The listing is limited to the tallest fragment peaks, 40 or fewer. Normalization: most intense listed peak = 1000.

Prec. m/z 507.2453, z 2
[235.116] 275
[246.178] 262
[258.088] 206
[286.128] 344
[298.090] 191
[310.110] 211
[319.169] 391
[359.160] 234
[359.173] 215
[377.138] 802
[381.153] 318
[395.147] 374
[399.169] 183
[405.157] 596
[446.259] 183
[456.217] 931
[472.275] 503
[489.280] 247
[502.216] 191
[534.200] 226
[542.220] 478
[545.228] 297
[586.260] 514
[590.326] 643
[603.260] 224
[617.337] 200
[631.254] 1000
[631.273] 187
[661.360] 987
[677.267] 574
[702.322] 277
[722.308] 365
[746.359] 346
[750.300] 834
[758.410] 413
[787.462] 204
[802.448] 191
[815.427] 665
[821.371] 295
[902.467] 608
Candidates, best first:
* HPC(cam)FPEVK (0.95)
Precursor error: -3.9 ppm; Share of listed intensity explained: 33%; Cleavages seen: 4 of 7; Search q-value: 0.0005; Neutral mass: 1012.476 Da; Residues the ladder does not order: H1-P2, P5-E6, V7-K8
Fragment annotation:
- 246.18: y2+
- 472.28: y4+
- 235.12: b2+
- 395.15: b3+
- 542.22: b4+
- 377.14: b3-H2O+
- 750.30: b6-H2O+
- 405.16: internal PC(cam)F
- 534.20: internal C(cam)FPE
- 631.25: internal PC(cam)FPE

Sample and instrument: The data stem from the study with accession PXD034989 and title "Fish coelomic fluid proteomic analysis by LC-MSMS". enzyme=trypsin. Acquisition instrument: timsTOF Pro.